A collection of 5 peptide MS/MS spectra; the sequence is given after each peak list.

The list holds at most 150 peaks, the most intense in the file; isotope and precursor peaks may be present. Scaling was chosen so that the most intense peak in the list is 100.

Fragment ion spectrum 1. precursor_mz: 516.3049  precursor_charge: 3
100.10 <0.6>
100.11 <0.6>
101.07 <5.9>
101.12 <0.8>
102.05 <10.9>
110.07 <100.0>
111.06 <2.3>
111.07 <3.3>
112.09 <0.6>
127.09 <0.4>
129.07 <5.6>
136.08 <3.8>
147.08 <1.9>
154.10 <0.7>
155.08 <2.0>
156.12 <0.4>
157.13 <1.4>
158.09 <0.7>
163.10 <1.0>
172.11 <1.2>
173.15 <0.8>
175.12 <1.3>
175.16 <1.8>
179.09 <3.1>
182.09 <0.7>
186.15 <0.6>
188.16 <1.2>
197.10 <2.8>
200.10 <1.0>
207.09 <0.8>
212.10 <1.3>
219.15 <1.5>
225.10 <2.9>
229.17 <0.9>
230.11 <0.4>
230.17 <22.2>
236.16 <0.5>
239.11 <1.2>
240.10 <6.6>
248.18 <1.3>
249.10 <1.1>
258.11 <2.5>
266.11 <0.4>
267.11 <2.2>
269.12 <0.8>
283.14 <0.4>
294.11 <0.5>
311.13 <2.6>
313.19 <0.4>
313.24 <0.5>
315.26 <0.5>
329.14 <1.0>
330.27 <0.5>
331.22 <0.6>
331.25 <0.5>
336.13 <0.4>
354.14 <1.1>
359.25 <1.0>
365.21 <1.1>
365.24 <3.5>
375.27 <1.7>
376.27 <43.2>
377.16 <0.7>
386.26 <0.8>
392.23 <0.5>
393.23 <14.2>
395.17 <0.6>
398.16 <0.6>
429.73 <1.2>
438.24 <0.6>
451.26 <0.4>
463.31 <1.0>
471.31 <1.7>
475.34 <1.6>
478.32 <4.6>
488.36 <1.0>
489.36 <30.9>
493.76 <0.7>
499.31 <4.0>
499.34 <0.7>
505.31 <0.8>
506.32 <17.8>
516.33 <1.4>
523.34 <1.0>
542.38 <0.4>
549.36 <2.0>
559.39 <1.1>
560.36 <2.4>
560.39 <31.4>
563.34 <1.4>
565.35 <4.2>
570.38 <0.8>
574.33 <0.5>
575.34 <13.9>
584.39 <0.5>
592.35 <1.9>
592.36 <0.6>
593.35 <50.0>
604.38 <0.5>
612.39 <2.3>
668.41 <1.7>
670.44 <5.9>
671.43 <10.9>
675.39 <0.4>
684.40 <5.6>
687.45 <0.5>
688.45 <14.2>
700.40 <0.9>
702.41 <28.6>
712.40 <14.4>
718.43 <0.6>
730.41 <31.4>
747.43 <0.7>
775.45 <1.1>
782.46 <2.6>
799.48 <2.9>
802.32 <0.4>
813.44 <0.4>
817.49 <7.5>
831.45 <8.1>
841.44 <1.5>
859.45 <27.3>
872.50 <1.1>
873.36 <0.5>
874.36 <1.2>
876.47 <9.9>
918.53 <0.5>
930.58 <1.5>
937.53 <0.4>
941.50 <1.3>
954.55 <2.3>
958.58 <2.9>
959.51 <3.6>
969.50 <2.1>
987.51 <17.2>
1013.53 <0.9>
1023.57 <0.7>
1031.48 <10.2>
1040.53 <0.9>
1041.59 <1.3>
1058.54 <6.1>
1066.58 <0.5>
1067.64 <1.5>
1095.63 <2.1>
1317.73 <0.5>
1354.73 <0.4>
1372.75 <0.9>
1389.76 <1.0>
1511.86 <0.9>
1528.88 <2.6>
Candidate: (tmt)-YISHEQALK(tmt)
Match confidence: firm
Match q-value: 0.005 | Organism: Nematostella vectensis | Residues whose order the peaks leave open: none
What each peak is: 110.07 [imm(H)], 593.35 [b3], 376.27 [y1], 730.41 [b4], 560.39 [y3], 489.36 [y2], 702.41 [a4], 859.45 [b5], 230.17 [tag ion], 506.32 [b2], 987.51 [b6], 712.40 [b4-H2O], 688.45 [y4], 393.23 [b1], 575.34 [b3-H2O], 102.05 [imm(E)], 671.43 [y4-NH3], 831.45 [a5], 817.49 [y5], 240.10 [internal EQ-H2O], 1058.54 [b7], 101.07 [imm(Q)], 670.44 [y4-H2O], 478.32 [a2], 565.35 [a3], 136.08 [imm(Y)], 959.51 [a6], 365.24 [a1], 111.07 [imm(H) isotope], 225.10 [internal SH], 799.48 [y5-H2O], 197.10 [internal SH-CO], 311.13 [internal EQA-H2O], 258.11 [internal EQ], 954.55 [y6], 267.11 [internal HE], 969.50 [b6-H2O], 841.44 [b5-H2O], 1041.59 [y7], 239.11 [internal HE-CO], 172.11 [internal QA-CO], 354.14 [internal SHE], 249.10 [internal HE-H2O], 200.10 [internal QA], 359.25 [y1-NH3], 329.14 [internal EQA], 1040.53 [b7-H2O], 207.09 [internal SH-H2O], 1023.57 [y7-H2O], 377.16 [internal HEQ-H2O], 395.17 [internal HEQ], 230.11 [internal EQ-CO], 542.38 [y3-H2O], 937.53 [y6-NH3], 313.19 [internal QAL], 336.13 [internal SHE-H2O]

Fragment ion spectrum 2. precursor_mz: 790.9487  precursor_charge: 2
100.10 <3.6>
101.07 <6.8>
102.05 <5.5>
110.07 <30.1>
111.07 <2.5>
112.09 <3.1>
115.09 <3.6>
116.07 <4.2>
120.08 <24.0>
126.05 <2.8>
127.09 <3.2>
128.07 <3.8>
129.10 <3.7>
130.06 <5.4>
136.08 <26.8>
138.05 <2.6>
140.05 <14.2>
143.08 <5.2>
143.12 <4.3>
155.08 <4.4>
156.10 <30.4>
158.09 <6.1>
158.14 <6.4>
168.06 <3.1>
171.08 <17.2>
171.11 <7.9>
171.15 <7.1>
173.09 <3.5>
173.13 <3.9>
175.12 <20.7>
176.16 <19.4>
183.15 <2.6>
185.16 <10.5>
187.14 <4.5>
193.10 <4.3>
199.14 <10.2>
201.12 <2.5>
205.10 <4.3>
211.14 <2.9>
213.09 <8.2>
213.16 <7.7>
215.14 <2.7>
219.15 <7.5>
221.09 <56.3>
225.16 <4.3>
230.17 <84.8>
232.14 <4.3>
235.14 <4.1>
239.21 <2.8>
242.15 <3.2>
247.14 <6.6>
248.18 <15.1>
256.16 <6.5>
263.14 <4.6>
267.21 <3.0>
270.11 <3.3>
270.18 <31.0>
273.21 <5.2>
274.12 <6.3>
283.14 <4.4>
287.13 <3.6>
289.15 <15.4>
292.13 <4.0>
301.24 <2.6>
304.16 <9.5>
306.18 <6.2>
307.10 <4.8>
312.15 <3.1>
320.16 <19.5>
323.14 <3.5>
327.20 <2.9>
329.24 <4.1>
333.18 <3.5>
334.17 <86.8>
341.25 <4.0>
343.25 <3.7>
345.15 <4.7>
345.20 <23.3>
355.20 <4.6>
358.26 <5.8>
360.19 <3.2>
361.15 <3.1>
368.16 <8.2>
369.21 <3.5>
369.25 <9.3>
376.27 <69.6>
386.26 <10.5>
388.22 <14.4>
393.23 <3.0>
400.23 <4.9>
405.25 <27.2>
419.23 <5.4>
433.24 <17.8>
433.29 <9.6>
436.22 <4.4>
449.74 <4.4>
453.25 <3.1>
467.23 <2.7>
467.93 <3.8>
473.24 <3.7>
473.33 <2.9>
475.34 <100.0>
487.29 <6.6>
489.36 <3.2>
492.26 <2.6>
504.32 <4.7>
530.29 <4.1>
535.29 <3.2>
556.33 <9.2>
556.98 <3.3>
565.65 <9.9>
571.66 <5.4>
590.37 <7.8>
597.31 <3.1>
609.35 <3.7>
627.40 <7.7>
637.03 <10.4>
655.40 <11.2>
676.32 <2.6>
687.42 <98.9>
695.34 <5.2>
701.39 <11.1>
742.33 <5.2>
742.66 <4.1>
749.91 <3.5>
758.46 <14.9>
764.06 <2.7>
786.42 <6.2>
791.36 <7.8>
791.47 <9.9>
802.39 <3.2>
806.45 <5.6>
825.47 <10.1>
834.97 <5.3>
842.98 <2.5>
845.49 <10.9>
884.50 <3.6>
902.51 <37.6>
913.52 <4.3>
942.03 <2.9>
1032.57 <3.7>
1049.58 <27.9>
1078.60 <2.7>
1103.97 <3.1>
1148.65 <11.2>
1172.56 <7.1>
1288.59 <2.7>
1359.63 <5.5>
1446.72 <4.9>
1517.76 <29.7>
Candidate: YGLVVFGSAPDVK(tmt)
Match confidence: firm
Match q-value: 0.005 | Organism: Nematostella vectensis | Residues whose order the peaks leave open: Y1-G2
What each peak is: 475.34 [y2], 687.42 [y4], 334.17 [b3], 230.17 [tag ion], 376.27 [y1], 221.09 [b2], 902.51 [y7], 270.18 [internal GLV], 1049.58 [y8], 405.25 [a4], 136.08 [imm(Y)], 120.08 [imm(F)], 433.24 [b4], 758.46 [y5], 1148.65 [y9], 845.49 [y6], 185.16 [internal LV-CO], 199.14 [internal VV], 369.25 [internal GLVV], 213.09 [internal PD], 171.11 [internal GL], 590.37 [y3], 213.16 [internal LV], 219.15 [internal VF-CO], 171.15 [internal VV-CO], 247.14 [internal VF], 274.12 [internal FGS-H2O], 306.18 [a3], 358.26 [y1-H2O], 193.10 [a2], 205.10 [internal FG], 143.12 [internal GL-CO], 292.13 [internal FGS], 884.50 [y7-H2O], 312.15 [internal PDV]

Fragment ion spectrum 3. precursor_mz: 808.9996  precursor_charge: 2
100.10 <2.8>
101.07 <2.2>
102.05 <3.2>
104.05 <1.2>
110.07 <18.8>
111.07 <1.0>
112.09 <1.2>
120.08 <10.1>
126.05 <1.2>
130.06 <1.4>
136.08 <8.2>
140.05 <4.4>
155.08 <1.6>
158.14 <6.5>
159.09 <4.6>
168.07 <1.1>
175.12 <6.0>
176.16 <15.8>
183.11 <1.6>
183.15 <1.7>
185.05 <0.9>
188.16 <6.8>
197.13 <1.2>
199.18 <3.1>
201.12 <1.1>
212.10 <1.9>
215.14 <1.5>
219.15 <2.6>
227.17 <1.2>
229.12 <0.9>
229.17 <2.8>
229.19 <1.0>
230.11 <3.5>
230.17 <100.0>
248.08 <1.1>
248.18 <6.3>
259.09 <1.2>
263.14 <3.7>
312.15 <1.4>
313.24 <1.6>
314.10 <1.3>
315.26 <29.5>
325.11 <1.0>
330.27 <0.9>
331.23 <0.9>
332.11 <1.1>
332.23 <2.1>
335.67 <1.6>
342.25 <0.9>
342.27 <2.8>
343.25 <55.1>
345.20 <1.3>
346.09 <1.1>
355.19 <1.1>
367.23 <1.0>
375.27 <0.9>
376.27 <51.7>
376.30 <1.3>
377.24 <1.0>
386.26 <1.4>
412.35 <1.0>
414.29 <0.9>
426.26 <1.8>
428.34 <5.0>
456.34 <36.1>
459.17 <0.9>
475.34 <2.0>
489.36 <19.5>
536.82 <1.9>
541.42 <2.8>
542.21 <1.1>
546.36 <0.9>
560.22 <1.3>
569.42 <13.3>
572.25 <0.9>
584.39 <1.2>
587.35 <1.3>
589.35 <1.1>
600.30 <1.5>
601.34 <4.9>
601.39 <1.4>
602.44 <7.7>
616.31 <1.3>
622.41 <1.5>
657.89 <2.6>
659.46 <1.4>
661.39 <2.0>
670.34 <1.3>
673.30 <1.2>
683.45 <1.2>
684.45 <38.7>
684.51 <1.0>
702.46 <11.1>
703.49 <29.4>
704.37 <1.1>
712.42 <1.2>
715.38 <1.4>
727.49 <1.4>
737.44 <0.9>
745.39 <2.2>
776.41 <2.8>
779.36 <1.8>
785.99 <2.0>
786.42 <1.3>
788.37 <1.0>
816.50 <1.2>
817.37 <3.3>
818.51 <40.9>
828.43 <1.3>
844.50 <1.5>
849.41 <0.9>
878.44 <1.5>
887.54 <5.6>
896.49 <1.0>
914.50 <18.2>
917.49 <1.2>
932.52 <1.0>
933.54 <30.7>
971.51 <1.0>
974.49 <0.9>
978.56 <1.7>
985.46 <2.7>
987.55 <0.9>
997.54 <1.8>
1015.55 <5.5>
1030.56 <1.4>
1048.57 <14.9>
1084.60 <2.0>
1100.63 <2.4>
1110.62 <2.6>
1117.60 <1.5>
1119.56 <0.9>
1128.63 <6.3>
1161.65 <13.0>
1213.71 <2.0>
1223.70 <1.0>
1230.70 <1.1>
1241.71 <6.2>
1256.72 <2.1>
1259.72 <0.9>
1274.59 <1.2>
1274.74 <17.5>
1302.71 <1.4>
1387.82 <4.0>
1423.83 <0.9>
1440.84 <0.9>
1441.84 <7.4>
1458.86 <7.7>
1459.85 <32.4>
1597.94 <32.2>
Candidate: (tmt)-ILLDN(deam)DTLLK(tmt)
Match confidence: firm
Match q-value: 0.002 | Residues whose order the peaks leave open: none
What each peak is: 230.17 [tag ion], 343.25 [b1], 376.27 [y1], 818.51 [y5], 684.45 [b4], 456.34 [b2], 933.54 [y6], 315.26 [a1], 703.49 [y4], 489.36 [y2], 914.50 [b6], 1274.74 [y9], 1048.57 [y7], 569.42 [b3], 1161.65 [y8], 602.44 [y3], 1128.63 [b8], 1241.71 [b9], 1015.55 [b7], 428.34 [a2], 199.18 [internal LL-CO], 541.42 [a3], 1110.62 [b8-H2O], 1100.63 [a8], 1256.72 [y9-H2O], 1213.71 [a9], 997.54 [b7-H2O], 215.14 [internal TL], 1030.56 [y7-H2O], 314.10 [internal N(deam)DT-H2O], 197.13 [internal TL-H2O], 227.17 [internal LL], 346.09 [internal DN(deam)D], 201.12 [internal LD-CO], 332.11 [internal N(deam)DT], 1223.70 [b9-H2O], 896.49 [b6-H2O], 987.55 [a7], 459.17 [internal LDN(deam)D], 229.12 [internal LD]

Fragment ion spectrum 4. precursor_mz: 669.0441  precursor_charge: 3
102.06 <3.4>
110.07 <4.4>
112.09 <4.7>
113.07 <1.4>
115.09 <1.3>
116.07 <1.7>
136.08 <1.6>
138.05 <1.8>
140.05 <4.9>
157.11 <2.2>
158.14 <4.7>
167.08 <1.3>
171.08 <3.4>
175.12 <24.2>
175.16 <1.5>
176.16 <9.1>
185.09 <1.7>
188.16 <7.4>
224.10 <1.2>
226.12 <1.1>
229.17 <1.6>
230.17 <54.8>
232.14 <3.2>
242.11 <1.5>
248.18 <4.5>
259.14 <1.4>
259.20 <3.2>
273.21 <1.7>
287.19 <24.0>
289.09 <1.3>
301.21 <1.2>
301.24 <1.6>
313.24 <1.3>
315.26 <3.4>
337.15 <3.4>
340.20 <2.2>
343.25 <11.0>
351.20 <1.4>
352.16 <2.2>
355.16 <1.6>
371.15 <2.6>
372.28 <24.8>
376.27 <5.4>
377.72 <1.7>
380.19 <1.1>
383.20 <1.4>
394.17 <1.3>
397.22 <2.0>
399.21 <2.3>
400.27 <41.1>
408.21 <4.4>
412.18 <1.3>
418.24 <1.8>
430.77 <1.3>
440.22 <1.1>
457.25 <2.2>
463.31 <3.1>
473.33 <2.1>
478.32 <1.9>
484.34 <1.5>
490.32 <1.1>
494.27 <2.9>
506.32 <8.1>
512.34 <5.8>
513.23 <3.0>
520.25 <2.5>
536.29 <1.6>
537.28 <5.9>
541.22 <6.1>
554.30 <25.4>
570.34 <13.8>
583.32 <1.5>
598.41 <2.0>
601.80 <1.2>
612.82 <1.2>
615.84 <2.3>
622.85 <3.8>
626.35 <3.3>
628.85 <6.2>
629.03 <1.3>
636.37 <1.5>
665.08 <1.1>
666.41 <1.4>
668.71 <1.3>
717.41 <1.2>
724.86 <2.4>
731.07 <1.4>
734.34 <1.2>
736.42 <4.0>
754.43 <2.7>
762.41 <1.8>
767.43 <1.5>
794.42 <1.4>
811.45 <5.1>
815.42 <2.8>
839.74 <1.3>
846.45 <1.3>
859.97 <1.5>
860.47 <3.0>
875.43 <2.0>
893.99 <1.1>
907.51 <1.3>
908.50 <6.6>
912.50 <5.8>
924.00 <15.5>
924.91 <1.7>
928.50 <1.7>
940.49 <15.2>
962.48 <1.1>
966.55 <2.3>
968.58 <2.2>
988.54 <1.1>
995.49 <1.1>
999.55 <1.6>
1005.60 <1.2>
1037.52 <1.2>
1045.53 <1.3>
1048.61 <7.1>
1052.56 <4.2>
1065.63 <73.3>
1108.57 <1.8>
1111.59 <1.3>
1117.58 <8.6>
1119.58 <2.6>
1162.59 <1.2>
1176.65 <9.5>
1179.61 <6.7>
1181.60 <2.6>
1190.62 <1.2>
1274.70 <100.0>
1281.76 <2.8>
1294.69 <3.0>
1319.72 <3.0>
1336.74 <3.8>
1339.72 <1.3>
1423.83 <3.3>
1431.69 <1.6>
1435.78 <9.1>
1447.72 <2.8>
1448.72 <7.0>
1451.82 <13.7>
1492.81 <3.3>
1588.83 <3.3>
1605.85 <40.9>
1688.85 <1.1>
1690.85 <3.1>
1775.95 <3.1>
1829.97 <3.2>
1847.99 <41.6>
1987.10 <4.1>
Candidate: (tmt)-GLP(ox)GPSGEPGK(tmt)PGPAGR
Match confidence: good
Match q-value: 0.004 | Organism: Nematostella vectensis | Residues whose order the peaks leave open: P5-S6, G10-K11, G13-A15
What each peak is: 1065.63 [y9], 230.17 [tag ion], 400.27 [b2], 1605.85 [y15], 554.30 [y6], 372.28 [a2], 175.12 [y1], 287.19 [b1], 940.49 [b8], 570.34 [b4], 1451.82 [b11], 1435.78 [y13], 1048.61 [y9-NH3], 541.22 [internal P(ox)GPSGE], 537.28 [y6-NH3], 512.34 [internal PGK(tmt)], 912.50 [a8], 811.45 [b7], 112.09 [imm(R-NH3)], 736.42 [b6-H2O], 171.08 [internal P(ox)G], 102.06 [imm(E)], 1492.81 [y14], 626.35 [y11^2], 1423.83 [a11], 1588.83 [y15-NH3], 232.14 [y2], 259.20 [a1], 860.47 [y16^2 isotope], 754.43 [b6], 371.15 [internal PSGE], 457.25 [y5], 968.58 [y8], 157.11 [y1-H2O], 185.09 [internal PS], 355.16 [internal P(ox)GPS], 242.11 [internal GPS], 859.97 [y16^2], 383.20 [y4-NH3], 666.41 [internal PGK(tmt)PG], 794.42 [y15-H2O^2], 167.08 [internal PS-H2O], 412.18 [internal P(ox)GPSG], 224.10 [internal GPS-H2O], 717.41 [b11-H2O^2], 226.12 [internal GPA], 440.22 [y5-NH3], 380.19 [internal PGPAG]

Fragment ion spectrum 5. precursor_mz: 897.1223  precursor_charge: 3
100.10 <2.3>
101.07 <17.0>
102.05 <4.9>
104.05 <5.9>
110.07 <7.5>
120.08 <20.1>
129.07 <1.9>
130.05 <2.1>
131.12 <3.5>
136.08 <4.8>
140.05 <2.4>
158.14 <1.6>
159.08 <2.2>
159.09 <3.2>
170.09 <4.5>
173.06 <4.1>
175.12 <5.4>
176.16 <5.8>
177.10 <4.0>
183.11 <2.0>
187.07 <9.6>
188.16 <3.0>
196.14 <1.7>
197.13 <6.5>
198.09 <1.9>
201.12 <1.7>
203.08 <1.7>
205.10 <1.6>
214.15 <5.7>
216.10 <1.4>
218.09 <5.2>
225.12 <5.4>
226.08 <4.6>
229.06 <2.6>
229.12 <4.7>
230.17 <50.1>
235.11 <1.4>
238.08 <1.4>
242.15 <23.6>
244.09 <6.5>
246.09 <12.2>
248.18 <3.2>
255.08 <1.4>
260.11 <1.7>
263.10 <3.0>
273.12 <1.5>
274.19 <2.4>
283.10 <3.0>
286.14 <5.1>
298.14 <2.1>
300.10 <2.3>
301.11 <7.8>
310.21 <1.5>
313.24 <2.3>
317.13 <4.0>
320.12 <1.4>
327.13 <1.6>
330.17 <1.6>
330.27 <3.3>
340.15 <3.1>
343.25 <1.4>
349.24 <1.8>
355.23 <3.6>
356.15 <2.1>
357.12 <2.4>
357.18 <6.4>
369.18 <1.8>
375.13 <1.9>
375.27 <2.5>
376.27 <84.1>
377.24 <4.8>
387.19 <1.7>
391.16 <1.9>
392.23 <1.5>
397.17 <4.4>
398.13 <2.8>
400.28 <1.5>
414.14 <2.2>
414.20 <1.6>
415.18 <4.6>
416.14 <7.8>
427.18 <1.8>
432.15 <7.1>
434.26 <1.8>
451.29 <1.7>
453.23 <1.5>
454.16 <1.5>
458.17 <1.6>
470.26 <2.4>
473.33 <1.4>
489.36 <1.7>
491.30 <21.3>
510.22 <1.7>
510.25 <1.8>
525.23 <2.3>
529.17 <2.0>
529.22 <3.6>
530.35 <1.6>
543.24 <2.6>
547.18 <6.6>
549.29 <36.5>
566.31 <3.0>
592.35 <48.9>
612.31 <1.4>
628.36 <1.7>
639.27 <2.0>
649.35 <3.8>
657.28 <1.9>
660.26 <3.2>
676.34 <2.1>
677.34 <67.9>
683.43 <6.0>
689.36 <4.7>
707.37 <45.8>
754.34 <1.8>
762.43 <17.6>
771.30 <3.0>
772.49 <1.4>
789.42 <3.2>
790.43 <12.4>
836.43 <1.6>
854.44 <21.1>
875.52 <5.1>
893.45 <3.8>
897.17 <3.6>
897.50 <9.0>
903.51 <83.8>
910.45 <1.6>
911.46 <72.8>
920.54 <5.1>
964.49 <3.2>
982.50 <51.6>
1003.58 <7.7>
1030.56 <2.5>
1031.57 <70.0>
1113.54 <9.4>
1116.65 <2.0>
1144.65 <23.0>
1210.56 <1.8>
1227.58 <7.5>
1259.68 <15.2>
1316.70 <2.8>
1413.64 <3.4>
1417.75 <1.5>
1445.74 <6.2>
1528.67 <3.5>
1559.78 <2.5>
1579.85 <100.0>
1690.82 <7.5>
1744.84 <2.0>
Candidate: (tmt)-FGDQILQIDGENM(ox)AGFDTDK(tmt) at M+1
Match confidence: good
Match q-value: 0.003 | Organism: Nematostella vectensis | Residues whose order the peaks leave open: none
What each peak is: 376.27 [y1], 903.51 [b6], 911.46 [y6], 1031.57 [b7], 677.34 [b4], 982.50 [y7], 230.17 [tag ion], 592.35 [y3], 707.37 [y4], 549.29 [b3], 242.15 [internal QI], 1144.65 [b8], 491.30 [y2], 854.44 [y5], 120.08 [imm(F)], 762.43 [a5], 101.07 [imm(Q)], 1259.68 [b9], 790.43 [b5], 187.07 [internal GE], 416.14 [internal DGEN], 301.11 [internal GDQ], 1003.58 [a7], 244.09 [internal DQ], 357.18 [internal DQI], 1445.74 [b11], 104.05 [imm(M)], 214.15 [internal QI-CO], 875.52 [a6], 286.14 [internal IDG], 102.05 [imm(E)], 377.24 [b1], 229.12 [internal ID], 689.36 [y4-H2O], 415.18 [internal IDGE], 173.06 [internal GD], 177.10 [internal GF-CO], 649.35 [a4], 893.45 [y6-H2O], 355.23 [internal QIL], 964.49 [y7-H2O], 263.10 [internal FD], 1316.70 [b10], 1559.78 [b12], 470.26 [internal DQIL], 159.08 [internal GE-CO], 1116.65 [a8], 129.07 [internal AG], 391.16 [internal AGFD], 349.24 [a1], 434.26 [b2], 201.12 [internal ID-CO], 836.43 [y5-H2O], 414.20 [internal GDQI], 205.10 [internal GF], 1417.75 [a11], 320.12 [internal GFD], 216.10 [internal DQ-CO], 235.11 [internal FD-CO]

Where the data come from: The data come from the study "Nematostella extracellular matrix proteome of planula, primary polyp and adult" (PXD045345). The origin of the sample is Nematostella vectensis. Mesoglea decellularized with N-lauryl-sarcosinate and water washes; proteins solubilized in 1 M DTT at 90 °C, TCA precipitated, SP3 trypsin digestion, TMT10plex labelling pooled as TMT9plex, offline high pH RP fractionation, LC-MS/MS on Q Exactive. Cleaved with trypsin. Measurements were performed with Q Exactive as the instrument.